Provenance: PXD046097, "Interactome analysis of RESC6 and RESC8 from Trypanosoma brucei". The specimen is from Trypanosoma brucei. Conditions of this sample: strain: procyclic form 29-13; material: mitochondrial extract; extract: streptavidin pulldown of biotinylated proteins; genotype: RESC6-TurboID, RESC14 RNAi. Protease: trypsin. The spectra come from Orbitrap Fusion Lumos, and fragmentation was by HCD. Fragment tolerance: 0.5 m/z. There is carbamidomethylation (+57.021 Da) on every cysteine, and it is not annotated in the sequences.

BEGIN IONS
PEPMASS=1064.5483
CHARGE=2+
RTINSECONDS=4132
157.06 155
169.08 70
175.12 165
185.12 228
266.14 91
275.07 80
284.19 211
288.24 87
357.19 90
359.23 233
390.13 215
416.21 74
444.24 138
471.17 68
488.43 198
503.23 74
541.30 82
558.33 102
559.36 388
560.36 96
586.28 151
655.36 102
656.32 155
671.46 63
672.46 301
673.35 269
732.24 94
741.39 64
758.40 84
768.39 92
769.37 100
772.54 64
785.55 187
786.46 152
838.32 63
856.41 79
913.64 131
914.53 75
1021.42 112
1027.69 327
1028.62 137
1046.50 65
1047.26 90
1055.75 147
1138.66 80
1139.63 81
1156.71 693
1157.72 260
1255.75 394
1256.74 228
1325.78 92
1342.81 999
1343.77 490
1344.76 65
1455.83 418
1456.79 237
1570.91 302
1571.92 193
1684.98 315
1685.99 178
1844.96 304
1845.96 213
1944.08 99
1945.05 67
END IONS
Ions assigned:
1342.81  y12
1156.71  y10
1343.77  y12 iso1
1455.83  y13
1255.75  y11
559.36  y5
1027.69  y9
1684.98  y15
1844.96  y16
1570.91  y14
672.46  y6
673.35  b6
1157.72  y10 iso1
359.23  y3
1256.74  y11 iso1
185.12  b2
1845.96  y16 iso1
284.19  b3
488.43  y4
1571.92  y14 iso1
785.55  y7
1685.99  y15 iso1
175.12  y1
157.06  a2
656.32  b6-NH3
786.46  b7
1055.75  precursor-H2O 2+
444.24  b4
1028.62  y9 iso1
913.64  y8
1021.42  y18 2+
558.33  b5
655.36  b6-H2O
769.37  b7-NH3
1944.08  y17
560.36  y5 iso1
768.39  b7-H2O
1325.78  y12-NH3
266.14  b3-H2O
288.24  y2
758.40  a7
541.30  b5-NH3
1139.63  y10-NH3
1138.66  y10-H2O
856.41  b8-NH3
914.53  y8 iso1
416.21  a4
471.17  y4-NH3
1945.05  y17 iso1
Shortlist:
* SPVCNDLSVENQLLAEALR | good
Molecular formula: C89H150N26O32S
Error: +8.9 ppm
Matched intensity: 87%
Bond coverage: 18 of 18
Protein: Present in the outer mitochondrial membrane proteome 10 (Tb11.01.4740, Q382L8)
Observed mass: 2127.082 Da
Order not shown by the fragments: none